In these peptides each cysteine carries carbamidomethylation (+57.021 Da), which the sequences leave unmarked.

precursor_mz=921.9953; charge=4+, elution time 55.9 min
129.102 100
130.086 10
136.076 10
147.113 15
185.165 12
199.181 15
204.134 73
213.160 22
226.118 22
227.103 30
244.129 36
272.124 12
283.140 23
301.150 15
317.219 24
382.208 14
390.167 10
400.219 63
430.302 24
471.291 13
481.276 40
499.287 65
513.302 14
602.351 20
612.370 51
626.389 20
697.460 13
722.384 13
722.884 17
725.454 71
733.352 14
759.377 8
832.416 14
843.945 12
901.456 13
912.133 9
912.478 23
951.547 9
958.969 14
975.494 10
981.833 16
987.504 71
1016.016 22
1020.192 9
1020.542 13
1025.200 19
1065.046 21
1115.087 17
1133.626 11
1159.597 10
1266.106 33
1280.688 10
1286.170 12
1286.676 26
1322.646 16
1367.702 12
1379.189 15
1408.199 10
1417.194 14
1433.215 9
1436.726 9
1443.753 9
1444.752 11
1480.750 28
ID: VGDKVLLPEYGGTKVVLDDKDYFLFRDGDILGK
Match probability: 0.99
PTMs: none
Theoretical neutral mass: 3683.9451 Da
Mass error: +1.9 ppm
Taxon: Homo sapiens
Measured neutral mass: 3683.952 Da
Residues the ladder does not order: V1-D3, P8-E9, G11-V15, V16-L17, K20-D21, F25-D27, G28-D29
Peak assignments:
147.113 → y1
204.134 → y2
317.219 → y3
430.302 → y4
602.351 → y6
1020.542 → y9
1133.626 → y10
1280.688 → y11
1443.753 → y12
722.384 → y12 2+
843.945 → y14 2+
901.456 → y15 2+
958.969 → y16 2+
1065.046 → y18 2+
1286.170 → y23 2+
1367.702 → y24 2+
912.133 → y24 3+
1480.750 → y26 2+
987.504 → y26 3+
1025.200 → y27 3+
272.124 → b3
400.219 → b4
499.287 → b5
612.370 → b6
725.454 → b7
951.547 → b9
130.086 → y1-NH3
382.208 → b4-H2O
481.276 → b5-H2O
129.102 → a2
244.129 → a3
471.291 → a5
697.460 → a7
185.165 → int VL-CO
213.160 → int VL
227.103 → int PE
301.150 → int GDK
390.167 → int PEY
136.076 → immonium Y
722.884 → y12 2+ isotope
1286.676 → y23 2+ isotope
1444.752 → y12 isotope

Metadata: Species: Homo sapiens. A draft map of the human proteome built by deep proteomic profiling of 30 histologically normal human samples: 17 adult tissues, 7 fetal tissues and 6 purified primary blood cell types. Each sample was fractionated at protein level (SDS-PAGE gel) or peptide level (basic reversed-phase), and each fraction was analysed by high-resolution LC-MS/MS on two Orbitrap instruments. Experimental condition: clinical group: histologically normal; time: fetal; material: testis; extract: basic reversed-phase peptide fractionation; method: basic reversed-phase fractionation, LTQ Orbitrap Elite; fraction: 22. Digest: trypsin. Fragmentation type: HCD.